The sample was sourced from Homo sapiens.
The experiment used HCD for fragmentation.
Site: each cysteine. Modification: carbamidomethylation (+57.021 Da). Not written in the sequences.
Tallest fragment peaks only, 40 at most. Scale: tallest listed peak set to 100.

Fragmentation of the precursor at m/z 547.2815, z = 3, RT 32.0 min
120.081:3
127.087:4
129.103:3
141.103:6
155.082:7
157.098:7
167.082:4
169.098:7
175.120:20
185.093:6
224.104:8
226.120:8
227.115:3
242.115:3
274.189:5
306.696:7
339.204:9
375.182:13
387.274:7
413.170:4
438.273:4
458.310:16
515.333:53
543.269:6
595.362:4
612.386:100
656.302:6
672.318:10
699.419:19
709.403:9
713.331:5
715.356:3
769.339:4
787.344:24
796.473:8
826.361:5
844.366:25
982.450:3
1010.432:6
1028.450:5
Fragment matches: 612.39 y(6)+, 515.33 y(5)+, 844.37 b(8)+, 787.34 b(7)+, 175.12 y(1)+, 699.42 y(7)+, 458.31 y(4)+, 375.18 b(3)+, 672.32 b(6)+, 339.20 internal PGAL, 226.12 internal PGA, 796.47 y(8)+, 224.10 internal GPS-H2O, 155.08 internal GP, 169.10 internal PA, 157.10 internal PS-CO, 387.27 y(3)+, 306.70 y(6)++, 185.09 internal PS, 543.27 b(5)+, 1010.43 b(10)-H2O+, 141.10 internal PA-CO, 1028.45 b(10)+, 826.36 b(8)-H2O+, 274.19 y(2)+, 769.34 b(7)-H2O+, 595.36 y(6)-NH3+, 127.09 internal GP-CO, 413.17 internal PAED, 438.27 internal PGALV, 167.08 internal PS-H2O, 242.12 internal GPS
Suggested sequence: MSRPAEDGPSPGALVR, probability 0.99
Mods: none
Chemical formula: C68H114N22O23S
Precursor error: +4.8 ppm
Organism: Homo sapiens
Order not fixed by the main ion series: M1-R3, P4-A5